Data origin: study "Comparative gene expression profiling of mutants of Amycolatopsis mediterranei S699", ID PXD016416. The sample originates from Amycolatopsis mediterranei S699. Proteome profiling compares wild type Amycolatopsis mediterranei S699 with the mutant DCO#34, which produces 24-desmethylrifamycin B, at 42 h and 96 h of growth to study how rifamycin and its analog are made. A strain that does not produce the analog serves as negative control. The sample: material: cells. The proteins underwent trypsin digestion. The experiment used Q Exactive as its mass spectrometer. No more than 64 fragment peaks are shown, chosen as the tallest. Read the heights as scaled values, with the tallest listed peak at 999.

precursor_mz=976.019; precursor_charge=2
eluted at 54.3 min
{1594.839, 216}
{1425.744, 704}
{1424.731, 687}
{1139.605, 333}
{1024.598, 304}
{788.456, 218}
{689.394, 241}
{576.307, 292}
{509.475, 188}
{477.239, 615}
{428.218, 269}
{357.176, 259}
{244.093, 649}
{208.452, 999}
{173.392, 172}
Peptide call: DAGIAVGDIDHVVLVGGSTR, almost certain, 99%
Modifications: none; Monoisotopic mass: 1950.0171 Da; Backbone bonds with an ion: 10 of 19; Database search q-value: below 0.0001; Taxon: Amycolatopsis mediterranei
What each peak is: 477.239: y5, 576.307: y6, 689.394: y7, 788.456: y8, 1024.598: y10, 1139.605: y11, 1424.731: y14, 1594.839: y16, 244.093: b3, 357.176: b4, 428.218: b5, 1425.744: y14 iso1